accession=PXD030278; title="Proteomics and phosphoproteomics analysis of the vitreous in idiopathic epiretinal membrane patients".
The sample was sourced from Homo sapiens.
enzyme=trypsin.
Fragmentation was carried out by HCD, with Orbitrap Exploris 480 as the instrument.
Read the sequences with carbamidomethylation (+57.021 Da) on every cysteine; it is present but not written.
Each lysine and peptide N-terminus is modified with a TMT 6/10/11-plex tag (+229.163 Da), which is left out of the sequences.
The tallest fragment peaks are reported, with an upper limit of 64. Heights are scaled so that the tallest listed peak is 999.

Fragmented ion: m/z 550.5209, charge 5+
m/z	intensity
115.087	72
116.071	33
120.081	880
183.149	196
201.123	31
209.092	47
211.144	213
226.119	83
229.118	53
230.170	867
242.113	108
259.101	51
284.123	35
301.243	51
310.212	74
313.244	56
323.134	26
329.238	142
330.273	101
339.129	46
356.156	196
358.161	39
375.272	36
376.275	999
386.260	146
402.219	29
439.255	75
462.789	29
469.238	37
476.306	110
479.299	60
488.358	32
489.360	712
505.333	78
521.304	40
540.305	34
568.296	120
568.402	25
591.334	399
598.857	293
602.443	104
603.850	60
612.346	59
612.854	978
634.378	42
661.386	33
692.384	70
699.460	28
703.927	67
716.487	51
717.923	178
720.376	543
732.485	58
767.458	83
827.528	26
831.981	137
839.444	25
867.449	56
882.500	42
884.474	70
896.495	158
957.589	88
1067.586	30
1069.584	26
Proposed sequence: VFDEFKPLVEEP(ox)QNLIK (confidence 75%) or other (confidence 25%)
Observed mass: 2747.568 Da
Peaks accounted for: 120.08: imm F, 183.15: int. PL-CO, 201.12: int. VE-CO, 211.14: int. PL, 229.12: int. VE, 230.17: tag ion, 242.11: int. P(ox)Q, 301.24: a1, 310.21: int. PLV, 329.24: b1, 356.16: int. P(ox)QN, 358.16: int. VEE, 376.28: y1, 439.26: int. PLVE, 469.24: int. P(ox)QNL, 476.31: b2, 479.30: y6++, 489.36: y2, 505.33: int. FK, 568.30: int. PLVEE, 568.40: int. KPL, 591.33: b3, 602.44: y3, 603.85: b6-H2O++, 612.85: b6++, 634.38: int. EFK, 661.39: b7++, 692.38: a4, 699.46: y4-NH3, 716.49: y4, 717.92: b8++, 720.38: b4, 767.46: b9++, 831.98: b10++, 839.44: a5, 867.45: b5, 896.50: b11++, 957.59: y6